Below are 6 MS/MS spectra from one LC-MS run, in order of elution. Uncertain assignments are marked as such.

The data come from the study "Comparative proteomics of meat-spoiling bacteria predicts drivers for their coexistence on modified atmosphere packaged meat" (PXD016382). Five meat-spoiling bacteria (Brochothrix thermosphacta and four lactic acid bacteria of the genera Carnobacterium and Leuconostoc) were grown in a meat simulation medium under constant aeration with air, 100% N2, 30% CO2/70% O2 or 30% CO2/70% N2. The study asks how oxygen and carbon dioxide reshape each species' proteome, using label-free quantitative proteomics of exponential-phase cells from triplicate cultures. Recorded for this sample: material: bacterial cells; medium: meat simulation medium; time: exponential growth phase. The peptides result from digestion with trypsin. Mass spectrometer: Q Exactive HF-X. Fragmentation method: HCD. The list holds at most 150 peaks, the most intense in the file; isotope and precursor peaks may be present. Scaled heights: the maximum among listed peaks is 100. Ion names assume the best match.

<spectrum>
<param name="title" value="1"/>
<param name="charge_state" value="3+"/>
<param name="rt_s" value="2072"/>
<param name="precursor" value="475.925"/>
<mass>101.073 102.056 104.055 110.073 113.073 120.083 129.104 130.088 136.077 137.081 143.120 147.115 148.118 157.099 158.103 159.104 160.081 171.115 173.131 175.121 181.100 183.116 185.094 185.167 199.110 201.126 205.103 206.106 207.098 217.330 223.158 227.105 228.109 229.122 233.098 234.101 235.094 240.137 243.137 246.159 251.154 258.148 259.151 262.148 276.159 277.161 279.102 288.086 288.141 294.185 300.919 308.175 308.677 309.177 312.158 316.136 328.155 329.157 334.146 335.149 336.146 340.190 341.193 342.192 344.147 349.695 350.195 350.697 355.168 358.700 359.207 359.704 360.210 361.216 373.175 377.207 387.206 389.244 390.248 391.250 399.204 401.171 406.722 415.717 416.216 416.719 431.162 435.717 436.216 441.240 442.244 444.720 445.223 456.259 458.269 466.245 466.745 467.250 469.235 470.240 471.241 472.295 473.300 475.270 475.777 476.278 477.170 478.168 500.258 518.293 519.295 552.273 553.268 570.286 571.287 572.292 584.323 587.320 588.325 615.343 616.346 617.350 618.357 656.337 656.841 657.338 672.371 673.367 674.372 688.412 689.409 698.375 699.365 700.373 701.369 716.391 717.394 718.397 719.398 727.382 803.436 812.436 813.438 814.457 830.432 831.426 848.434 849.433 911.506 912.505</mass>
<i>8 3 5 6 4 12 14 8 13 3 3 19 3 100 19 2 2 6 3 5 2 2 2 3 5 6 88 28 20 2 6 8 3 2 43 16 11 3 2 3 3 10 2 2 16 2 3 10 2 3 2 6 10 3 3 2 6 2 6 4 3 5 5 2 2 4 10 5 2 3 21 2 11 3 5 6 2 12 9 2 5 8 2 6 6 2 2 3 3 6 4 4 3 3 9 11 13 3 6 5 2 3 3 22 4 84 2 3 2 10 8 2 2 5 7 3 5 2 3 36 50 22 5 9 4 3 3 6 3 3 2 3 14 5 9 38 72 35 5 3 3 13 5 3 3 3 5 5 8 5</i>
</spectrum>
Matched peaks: 147.115 is y(1) +K, 399.204 is y(3) +HD, 584.323 is y(5) +GK, 812.436 is y(7) +ID, 406.722 is y(7)(2+), 911.506 is y(8) +V, 456.259 is y(8)(2+), 656.337 is y(12)(2+), 171.115 is b(2) +LG, 401.171 is b(4) +DD, 129.104 is y(1)-H2O, 130.088 is y(1)-NH3, 143.120 is a(2), 258.148 is a(3), 373.175 is a(4), 110.073 is imm(H), 148.118 is y(1) M+1, 259.151 is a(3) M+1, 656.841 is y(12)(2+) M+1, 657.338 is y(12)(2+) M+2, 813.438 is y(7) M+1, 912.505 is y(8) M+1
Top hit: LGDDIVIDGKHDK selected as M+1 [90%]

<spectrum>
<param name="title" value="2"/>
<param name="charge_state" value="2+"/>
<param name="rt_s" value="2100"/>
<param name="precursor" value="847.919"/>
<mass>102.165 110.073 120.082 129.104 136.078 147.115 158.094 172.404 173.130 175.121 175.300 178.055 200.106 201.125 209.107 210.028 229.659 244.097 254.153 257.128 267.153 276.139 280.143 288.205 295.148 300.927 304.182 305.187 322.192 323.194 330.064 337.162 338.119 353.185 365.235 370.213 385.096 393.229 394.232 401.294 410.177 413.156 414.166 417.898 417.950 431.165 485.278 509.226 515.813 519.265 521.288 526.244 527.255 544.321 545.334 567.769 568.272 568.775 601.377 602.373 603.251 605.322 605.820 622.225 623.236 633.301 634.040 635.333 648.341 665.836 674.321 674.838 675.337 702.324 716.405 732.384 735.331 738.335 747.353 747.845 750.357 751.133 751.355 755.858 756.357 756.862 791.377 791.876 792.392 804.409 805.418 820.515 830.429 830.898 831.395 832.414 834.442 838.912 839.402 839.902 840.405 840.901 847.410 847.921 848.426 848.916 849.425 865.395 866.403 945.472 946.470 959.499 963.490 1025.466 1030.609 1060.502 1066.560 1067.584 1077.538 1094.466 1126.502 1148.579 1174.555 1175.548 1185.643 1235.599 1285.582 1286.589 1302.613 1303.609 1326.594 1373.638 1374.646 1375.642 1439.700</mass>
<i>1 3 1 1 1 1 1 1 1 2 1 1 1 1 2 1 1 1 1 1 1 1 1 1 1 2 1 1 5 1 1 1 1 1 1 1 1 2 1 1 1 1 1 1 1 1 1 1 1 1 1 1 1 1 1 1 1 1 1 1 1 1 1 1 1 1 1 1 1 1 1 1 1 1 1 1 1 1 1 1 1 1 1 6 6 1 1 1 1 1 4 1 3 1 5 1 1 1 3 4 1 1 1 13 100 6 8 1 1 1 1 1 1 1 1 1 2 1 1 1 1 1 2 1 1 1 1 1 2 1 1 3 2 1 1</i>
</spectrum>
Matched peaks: 175.121 is y(1) +R, 288.205 is y(2) +L, 401.294 is y(3) +L, 601.377 is y(5) +AE, 716.405 is y(6) +D, 945.472 is y(8) +N(deam)N, 1060.502 is y(9) +D, 1174.555 is y(10) +N, 1302.613 is y(11) +Q, 1373.638 is y(12) +A, 755.858 is y(13)(2+) +H, 791.377 is y(14)(2+) +A, 322.192 is b(3) +IAH, 393.229 is b(4) +A, 521.288 is b(5) +Q, 635.333 is b(6) +N, 750.357 is b(7) +D, 865.395 is b(8) +N(deam), 1094.466 is b(10) +ND, 158.094 is y(1)-NH3, 1285.582 is y(11)-NH3, 747.353 is y(13)-NH3(2+), 304.182 is b(3)-H2O, 365.235 is a(4), 838.912 is precursor-H2O(2+), 839.402 is precursor-NH3(2+), 847.921 is precursor(2+), 280.143 is AHA internal, 110.073 is imm(H), 323.194 is b(3) M+1, 394.232 is b(4) M+1, 751.355 is b(7) M+1, 756.357 is y(13)(2+) M+1, 756.862 is y(13)(2+) M+2, 791.876 is y(14)(2+) M+1, 839.902 is precursor-NH3(2+) M+1, 840.405 is precursor-NH3(2+) M+2, 840.901 is precursor-NH3(2+) M+3, 946.470 is y(8) M+1, 1175.548 is y(10) M+1, 1286.589 is y(11)-NH3 M+1, 1303.609 is y(11) M+1, 1374.646 is y(12) M+1, 1375.642 is y(12) M+2
Top hit: IAHAQNDN(deam)NDAELLR [75%]; or IAHAQNDNN(deam)DAELLR [25%]
Same sequence; the site is what is uncertain.

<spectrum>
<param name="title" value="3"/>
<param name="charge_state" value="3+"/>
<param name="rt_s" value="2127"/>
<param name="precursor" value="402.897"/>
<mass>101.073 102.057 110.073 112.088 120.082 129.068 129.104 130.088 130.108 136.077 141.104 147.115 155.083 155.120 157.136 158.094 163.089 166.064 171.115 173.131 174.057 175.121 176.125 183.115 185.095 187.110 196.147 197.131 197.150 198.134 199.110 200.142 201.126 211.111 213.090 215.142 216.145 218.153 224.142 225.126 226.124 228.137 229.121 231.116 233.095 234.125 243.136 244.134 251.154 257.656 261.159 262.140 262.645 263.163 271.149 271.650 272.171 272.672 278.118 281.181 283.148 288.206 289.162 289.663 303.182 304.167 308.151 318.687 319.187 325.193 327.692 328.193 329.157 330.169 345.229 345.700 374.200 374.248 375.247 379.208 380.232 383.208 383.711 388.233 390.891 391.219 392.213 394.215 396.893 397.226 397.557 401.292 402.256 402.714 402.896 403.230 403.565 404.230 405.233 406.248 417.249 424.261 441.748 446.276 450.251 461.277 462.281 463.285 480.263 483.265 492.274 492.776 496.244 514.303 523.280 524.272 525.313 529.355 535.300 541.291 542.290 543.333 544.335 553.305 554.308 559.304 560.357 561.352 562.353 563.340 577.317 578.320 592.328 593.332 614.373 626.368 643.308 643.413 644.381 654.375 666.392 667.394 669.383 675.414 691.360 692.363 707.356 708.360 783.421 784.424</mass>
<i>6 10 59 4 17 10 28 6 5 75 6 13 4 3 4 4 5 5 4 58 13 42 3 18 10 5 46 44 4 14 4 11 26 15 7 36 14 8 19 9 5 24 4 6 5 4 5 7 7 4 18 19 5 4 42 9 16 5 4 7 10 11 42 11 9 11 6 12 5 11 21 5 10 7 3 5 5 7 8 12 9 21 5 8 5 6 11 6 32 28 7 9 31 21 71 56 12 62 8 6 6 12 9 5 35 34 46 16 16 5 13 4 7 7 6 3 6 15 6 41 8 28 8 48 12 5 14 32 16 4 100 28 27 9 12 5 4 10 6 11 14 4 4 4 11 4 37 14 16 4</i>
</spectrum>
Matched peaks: 175.121 is y(1) +R, 303.182 is y(2) +Q, 541.291 is y(4) +HT, 271.149 is y(4)(2+), 654.375 is y(5) +I, 327.692 is y(5)(2+), 783.421 is y(6) +E, 392.213 is y(6)(2+), 441.748 is y(7)(2+) +V, 483.265 is y(8)(2+) +T(-h2o), 325.193 is b(3) +QLT(-h2o), 424.261 is b(4) +V, 553.305 is b(5) +E, 666.392 is b(6) +I, 158.094 is y(1)-NH3, 523.280 is y(4)-H2O, 262.140 is y(4)-H2O(2+), 318.687 is y(5)-H2O(2+), 383.208 is y(6)-H2O(2+), 224.142 is b(2)-H2O, 225.126 is b(2)-NH3, 406.248 is b(4)-H2O, 535.300 is b(5)-H2O, 101.073 is a(1), 525.313 is a(5), 396.893 is precursor-H2O(3+), 402.896 is precursor(3+), 480.263 is IHTQ internal, 102.057 is imm(E), 110.073 is imm(H), 112.088 is imm(R-NH3), 176.125 is y(1) M+1, 262.645 is y(4)-H2O(2+) M+1, 271.650 is y(4)(2+) M+1, 319.187 is y(5)-H2O(2+) M+1, 328.193 is y(5)(2+) M+1, 383.711 is y(6)-H2O(2+) M+1, 397.226 is precursor-H2O(3+) M+1, 397.557 is precursor-H2O(3+) M+2, 403.230 is precursor(3+) M+1, 403.565 is precursor(3+) M+2, 542.290 is y(4) M+1, 554.308 is b(5) M+1, 667.394 is b(6) M+1, 784.424 is y(6) M+1
Top hit: QLT(-h2o)VEIHTQR [85%]; or other [15%]

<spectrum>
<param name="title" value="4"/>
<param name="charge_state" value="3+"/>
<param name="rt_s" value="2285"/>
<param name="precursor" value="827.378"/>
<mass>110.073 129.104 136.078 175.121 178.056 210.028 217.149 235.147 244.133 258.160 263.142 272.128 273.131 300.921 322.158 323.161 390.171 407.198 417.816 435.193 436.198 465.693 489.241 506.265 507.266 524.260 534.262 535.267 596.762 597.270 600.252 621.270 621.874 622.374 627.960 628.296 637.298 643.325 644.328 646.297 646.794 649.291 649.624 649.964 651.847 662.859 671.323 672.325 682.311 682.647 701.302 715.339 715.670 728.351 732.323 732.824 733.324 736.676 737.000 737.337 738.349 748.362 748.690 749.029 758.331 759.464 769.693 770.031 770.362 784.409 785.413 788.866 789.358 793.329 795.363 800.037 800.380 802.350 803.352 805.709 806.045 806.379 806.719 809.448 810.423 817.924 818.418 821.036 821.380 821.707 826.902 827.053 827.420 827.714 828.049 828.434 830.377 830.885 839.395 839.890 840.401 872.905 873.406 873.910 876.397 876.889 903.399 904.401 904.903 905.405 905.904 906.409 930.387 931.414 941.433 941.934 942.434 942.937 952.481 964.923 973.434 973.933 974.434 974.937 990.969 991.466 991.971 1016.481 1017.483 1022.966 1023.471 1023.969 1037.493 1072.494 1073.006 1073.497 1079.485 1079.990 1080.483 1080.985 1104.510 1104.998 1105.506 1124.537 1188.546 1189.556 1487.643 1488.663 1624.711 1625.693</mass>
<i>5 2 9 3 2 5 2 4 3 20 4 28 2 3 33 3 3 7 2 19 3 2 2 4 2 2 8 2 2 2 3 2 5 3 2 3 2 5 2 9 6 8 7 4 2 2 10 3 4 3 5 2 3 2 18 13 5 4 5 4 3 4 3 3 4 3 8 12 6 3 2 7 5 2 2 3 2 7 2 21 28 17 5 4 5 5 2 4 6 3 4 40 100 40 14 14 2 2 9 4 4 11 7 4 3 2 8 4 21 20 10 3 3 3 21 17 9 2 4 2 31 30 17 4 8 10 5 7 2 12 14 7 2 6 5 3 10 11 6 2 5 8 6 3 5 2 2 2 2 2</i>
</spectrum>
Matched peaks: 175.121 is y(1) +R, 322.158 is y(2) +M(ox), 600.252 is y(4) +YD, 701.302 is y(5) +T, 802.350 is y(6) +T, 903.399 is y(7) +T, 1016.481 is y(8) +I, 1188.546 is y(10) +GD, 876.397 is y(14)(2+), 904.903 is y(15)(2+) +G, 973.434 is y(16)(2+) +H, 1022.966 is y(17)(2+) +V, 1104.510 is y(18)(2+) +Y, 769.693 is y(19)(3+) +V, 272.128 is b(3) +GDV, 435.193 is b(4) +Y, 534.262 is b(5) +V, 671.323 is b(6) +H, 728.351 is b(7) +G, 524.260 is b(9)(2+) +YR, 646.297 is b(11)(2+) +ED, 732.323 is b(13)(2+) +GD, 788.866 is b(14)(2+) +I, 839.395 is b(15)(2+) +T, 1079.485 is b(19)(2+), 258.160 is y(2)-CH4SO, 738.349 is y(6)-CH4SO, 952.481 is y(8)-CH4SO, 1124.537 is y(10)-CH4SO, 872.905 is y(15)-CH4SO(2+), 941.433 is y(16)-CH4SO(2+), 964.923 is y(16)-NH3(2+), 990.969 is y(17)-CH4SO(2+), 1072.494 is y(18)-CH4SO(2+), 637.298 is b(11)-H2O(2+), 830.377 is b(15)-H2O(2+), 244.133 is a(3), 407.198 is a(4), 506.265 is a(5), 643.325 is a(6), 805.709 is precursor-CH4SO(3+), 821.036 is precursor-H2O(3+), 235.147 is VY-CO internal, 263.142 is VY internal, 110.073 is imm(H), 136.078 is imm(Y), 273.131 is b(3) M+1, 323.161 is y(2) M+1, 436.198 is b(4) M+1, 507.266 is a(5) M+1, 535.267 is b(5) M+1, 644.328 is a(6) M+1, 646.794 is b(11)(2+) M+1, 672.325 is b(6) M+1, 732.824 is b(13)(2+) M+1, 733.324 is b(13)(2+) M+2, 770.031 is y(19)(3+) M+1, 770.362 is y(19)(3+) M+2, 803.352 is y(6) M+1, 806.045 is precursor-CH4SO(3+) M+1, 806.379 is precursor-CH4SO(3+) M+2, 806.719 is precursor-CH4SO(3+) M+3, 830.885 is b(15)-H2O(2+) M+1, 839.890 is b(15)(2+) M+1, 873.406 is y(15)-CH4SO(2+) M+1, 873.910 is y(15)-CH4SO(2+) M+2, 904.401 is y(7) M+1, 905.405 is y(15)(2+) M+1, 905.904 is y(15)(2+) M+2, 906.409 is y(15)(2+) M+3, 941.934 is y(16)-CH4SO(2+) M+1, 942.434 is y(16)-CH4SO(2+) M+2, 942.937 is y(16)-CH4SO(2+) M+3, 973.933 is y(16)(2+) M+1, 974.434 is y(16)(2+) M+2, 974.937 is y(16)(2+) M+3, 991.466 is y(17)-CH4SO(2+) M+1, 991.971 is y(17)-CH4SO(2+) M+2, 1017.483 is y(8) M+1, 1023.471 is y(17)(2+) M+1, 1023.969 is y(17)(2+) M+2, 1079.990 is b(19)(2+) M+1, 1080.483 is b(19)(2+) M+2, 1080.985 is b(19)(2+) M+3, 1189.556 is y(10) M+1
Top hit: GDVYVHGYREDGDITTTYDM(ox)R selected as M+1 [99%]

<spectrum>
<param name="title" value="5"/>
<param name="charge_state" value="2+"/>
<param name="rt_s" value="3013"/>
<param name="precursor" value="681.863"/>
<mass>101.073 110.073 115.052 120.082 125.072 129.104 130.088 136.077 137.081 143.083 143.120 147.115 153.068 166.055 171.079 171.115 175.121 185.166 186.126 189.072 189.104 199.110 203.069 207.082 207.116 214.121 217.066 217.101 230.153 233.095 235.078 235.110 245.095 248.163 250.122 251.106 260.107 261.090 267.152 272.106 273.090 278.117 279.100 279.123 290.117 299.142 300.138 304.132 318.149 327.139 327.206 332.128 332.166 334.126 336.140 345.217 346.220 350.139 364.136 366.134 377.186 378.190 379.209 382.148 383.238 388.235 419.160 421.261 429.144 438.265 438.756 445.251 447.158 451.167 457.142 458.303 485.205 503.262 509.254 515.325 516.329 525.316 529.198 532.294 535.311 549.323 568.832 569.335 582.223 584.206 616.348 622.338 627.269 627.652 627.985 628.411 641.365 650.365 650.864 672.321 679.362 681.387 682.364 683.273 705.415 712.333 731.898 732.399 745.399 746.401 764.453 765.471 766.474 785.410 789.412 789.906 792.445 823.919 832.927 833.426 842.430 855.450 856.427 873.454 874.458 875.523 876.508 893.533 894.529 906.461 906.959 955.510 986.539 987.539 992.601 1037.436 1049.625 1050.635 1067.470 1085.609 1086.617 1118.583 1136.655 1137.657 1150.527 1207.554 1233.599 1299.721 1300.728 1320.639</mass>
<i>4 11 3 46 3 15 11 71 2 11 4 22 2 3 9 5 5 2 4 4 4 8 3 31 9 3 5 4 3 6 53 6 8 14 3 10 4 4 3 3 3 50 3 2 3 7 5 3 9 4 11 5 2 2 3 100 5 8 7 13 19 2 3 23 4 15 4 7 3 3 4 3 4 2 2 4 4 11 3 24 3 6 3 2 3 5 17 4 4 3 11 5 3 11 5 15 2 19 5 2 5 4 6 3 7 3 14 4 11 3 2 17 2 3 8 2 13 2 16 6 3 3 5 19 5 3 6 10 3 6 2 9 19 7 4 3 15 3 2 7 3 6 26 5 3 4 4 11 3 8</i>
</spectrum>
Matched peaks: 175.121 is y(1) +R, 388.235 is y(3) +NV, 503.262 is y(4) +N(deam), 616.348 is y(5) +L, 745.399 is y(6) +E, 873.454 is y(7) +Q, 986.539 is y(8) +L, 1085.609 is y(9) +V, 278.117 is b(2) +YN, 377.186 is b(3) +V, 855.450 is y(7)-H2O, 856.427 is y(7)-NH3, 260.107 is b(2)-H2O, 261.090 is b(2)-NH3, 250.122 is a(2), 327.206 is NVL internal, 101.073 is imm(Q), 136.077 is imm(Y), 137.081 is imm(Y) M+1, 279.123 is b(2) M+1, 378.190 is b(3) M+1, 746.401 is y(6) M+1, 874.458 is y(7) M+1, 987.539 is y(8) M+1, 1086.617 is y(9) M+1
Top hit: YNVLQELN(deam)NVR [98%]

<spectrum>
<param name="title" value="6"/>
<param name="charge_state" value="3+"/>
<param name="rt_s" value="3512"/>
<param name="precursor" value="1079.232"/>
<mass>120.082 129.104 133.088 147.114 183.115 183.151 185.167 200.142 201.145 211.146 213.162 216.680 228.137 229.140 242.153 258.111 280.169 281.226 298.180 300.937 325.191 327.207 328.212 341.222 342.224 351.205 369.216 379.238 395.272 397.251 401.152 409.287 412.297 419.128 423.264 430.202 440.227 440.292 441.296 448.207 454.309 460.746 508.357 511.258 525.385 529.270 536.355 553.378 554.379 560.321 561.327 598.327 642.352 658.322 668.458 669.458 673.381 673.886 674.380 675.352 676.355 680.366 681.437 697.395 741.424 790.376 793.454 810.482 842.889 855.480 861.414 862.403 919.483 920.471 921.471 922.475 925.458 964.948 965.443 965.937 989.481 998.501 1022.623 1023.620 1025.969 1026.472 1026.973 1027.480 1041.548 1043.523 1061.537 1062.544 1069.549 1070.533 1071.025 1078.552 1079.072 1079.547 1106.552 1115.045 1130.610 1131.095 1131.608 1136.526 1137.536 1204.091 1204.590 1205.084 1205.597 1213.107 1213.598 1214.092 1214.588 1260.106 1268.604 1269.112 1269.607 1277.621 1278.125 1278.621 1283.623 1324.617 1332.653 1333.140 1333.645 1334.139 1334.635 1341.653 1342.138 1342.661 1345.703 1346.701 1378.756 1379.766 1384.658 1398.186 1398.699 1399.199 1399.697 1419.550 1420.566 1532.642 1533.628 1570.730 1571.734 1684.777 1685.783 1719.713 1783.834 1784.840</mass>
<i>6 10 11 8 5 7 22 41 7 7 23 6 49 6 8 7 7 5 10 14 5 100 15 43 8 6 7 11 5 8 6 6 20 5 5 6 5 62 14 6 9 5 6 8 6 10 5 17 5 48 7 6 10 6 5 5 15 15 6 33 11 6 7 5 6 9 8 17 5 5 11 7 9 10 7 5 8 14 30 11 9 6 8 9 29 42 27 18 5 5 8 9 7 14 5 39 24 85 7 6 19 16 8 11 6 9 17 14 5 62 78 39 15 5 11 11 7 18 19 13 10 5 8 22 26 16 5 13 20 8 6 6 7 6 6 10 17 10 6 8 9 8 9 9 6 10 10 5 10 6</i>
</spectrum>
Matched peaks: 147.114 is y(1) +K, 560.321 is y(5), 675.352 is y(6) +N(deam), 790.376 is y(7) +D, 861.414 is y(8) +A, 989.481 is y(9) +Q, 1283.623 is y(11) +FF, 1384.658 is y(12) +T, 1570.730 is y(14) +GE, 1684.777 is y(15) +N, 842.889 is y(15)(2+), 1783.834 is y(16) +V, 998.501 is y(18)(2+) +VI, 1070.533 is y(20)(2+) +GS, 1213.107 is y(23)(2+) +PTS, 1277.621 is y(24)(2+) +E, 1341.653 is y(25)(2+) +Q, 1398.186 is y(26)(2+) +L, 213.162 is b(2) +VI, 327.207 is b(3) +N, 440.292 is b(4) +L, 553.378 is b(5) +L, 681.437 is b(6) +Q, 810.482 is b(7) +E, 129.104 is y(1)-H2O, 658.322 is y(6)-NH3, 1061.537 is y(20)-H2O(2+), 1204.091 is y(23)-H2O(2+), 1204.590 is y(23)-NH3(2+), 1268.604 is y(24)-H2O(2+), 1332.653 is y(25)-H2O(2+), 1333.140 is y(25)-NH3(2+), 423.264 is b(4)-NH3, 536.355 is b(5)-NH3, 793.454 is b(7)-NH3, 185.167 is a(2), 412.297 is a(4), 525.385 is a(5), 200.142 is IN-CO internal, 228.137 is IN internal, 242.153 is LQ internal, 258.111 is QE internal, 341.222 is INL internal, 430.202 is PTSGS internal, 454.309 is INLL internal, 529.270 is PTSGSV internal, 120.082 is imm(F), 201.145 is IN-CO internal M+1, 229.140 is IN internal M+1, 328.212 is b(3) M+1, 342.224 is INL internal M+1, 441.296 is b(4) M+1, 554.379 is b(5) M+1, 561.327 is y(5) M+1, 676.355 is y(6) M+1, 1071.025 is y(20)(2+) M+1, 1205.084 is y(23)-NH3(2+) M+1, 1269.112 is y(24)-H2O(2+) M+1, 1269.607 is y(24)-H2O(2+) M+2, 1278.125 is y(24)(2+) M+1, 1278.621 is y(24)(2+) M+2, 1333.645 is y(25)-NH3(2+) M+1, 1334.139 is y(25)-NH3(2+) M+2, 1334.635 is y(25)-NH3(2+) M+3, 1398.699 is y(26)(2+) M+1, 1399.199 is y(26)(2+) M+2, 1399.697 is y(26)(2+) M+3, 1571.734 is y(14) M+1, 1685.783 is y(15) M+1, 1784.840 is y(16) M+1
Top hit: VINLLQEPTSGSVIVNGETFFQADN(deam)GNNKK selected as M+1 [85%]; or other [15%]